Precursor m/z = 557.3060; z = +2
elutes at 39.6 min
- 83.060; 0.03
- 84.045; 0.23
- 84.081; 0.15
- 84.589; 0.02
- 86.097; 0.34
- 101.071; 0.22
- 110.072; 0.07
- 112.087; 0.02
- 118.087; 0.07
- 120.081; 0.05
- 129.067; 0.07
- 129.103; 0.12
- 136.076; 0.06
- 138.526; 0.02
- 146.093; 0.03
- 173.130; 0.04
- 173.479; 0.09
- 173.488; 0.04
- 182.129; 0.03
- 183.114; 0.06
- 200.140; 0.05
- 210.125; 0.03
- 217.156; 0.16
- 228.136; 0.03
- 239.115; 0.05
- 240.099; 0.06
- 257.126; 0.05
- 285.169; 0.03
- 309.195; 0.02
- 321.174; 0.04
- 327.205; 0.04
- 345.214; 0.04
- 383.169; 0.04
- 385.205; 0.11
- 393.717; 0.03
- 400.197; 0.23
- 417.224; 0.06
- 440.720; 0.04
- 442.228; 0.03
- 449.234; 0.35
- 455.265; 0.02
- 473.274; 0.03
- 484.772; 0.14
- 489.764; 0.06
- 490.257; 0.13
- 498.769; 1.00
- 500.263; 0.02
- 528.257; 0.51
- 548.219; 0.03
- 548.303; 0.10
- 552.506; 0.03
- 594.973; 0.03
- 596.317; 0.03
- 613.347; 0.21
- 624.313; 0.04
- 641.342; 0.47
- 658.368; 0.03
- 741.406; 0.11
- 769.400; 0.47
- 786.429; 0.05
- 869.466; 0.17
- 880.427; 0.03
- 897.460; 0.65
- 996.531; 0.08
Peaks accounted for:
| m/z | ion |
|---|---|
| 118.087 | y1 |
| 217.156 | y2 |
| 345.214 | y3 |
| 473.274 | y4 |
| 285.169 | b2 |
| 400.197 | b3 |
| 528.257 | b4 |
| 641.342 | b5 |
| 321.174 | b5²⁺ |
| 769.400 | b6 |
| 385.205 | b6²⁺ |
| 897.460 | b7 |
| 449.234 | b7²⁺ |
| 996.531 | b8 |
| 498.769 | b8²⁺ |
| 327.205 | y3-H2O |
| 455.265 | y4-H2O |
| 383.169 | b3-NH3 |
| 624.313 | b5-NH3 |
| 880.427 | b7-NH3 |
| 440.720 | b7-NH3²⁺ |
| 489.764 | b8-H2O²⁺ |
| 490.257 | b8-NH3²⁺ |
| 500.263 | a4 |
| 613.347 | a5 |
| 741.406 | a6 |
| 869.466 | a7 |
| 548.303 | p-H2O²⁺ |
| 200.140 | internal-QV-CO |
| 228.136 | internal-QV |
| 257.126 | internal-QQ |
| 84.045 | Imm-Q-NH3 |
| 86.097 | Imm-L/I |
| 101.071 | Imm-Q |
| 112.087 | Imm-R-NH3 |
Peptide: RQDQIQQVV (99%)
Molecular formula: C46H80N16O16; Theoretical neutral mass: 1112.5938 Da; Precursor mass error: +3.3 ppm; Matched intensity: 81%; Precursor neutral mass: 1112.597 Da; Order not fixed by the main ion series: R1-Q2

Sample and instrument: This sample is of Homo sapiens origin. Sample details: run type: fraction series; strain: SK-N-MC expressing HLA-A*02:01; material: cells; health: Ewing sarcoma; treatment: interferon gamma; dose: 100 IU/mL; time: 24 h; extract: HLA class I peptides (bb7.2 immunoprecipitation); fraction: 1. Protease: none. Instrument: Orbitrap Fusion; fragmentation: HCD.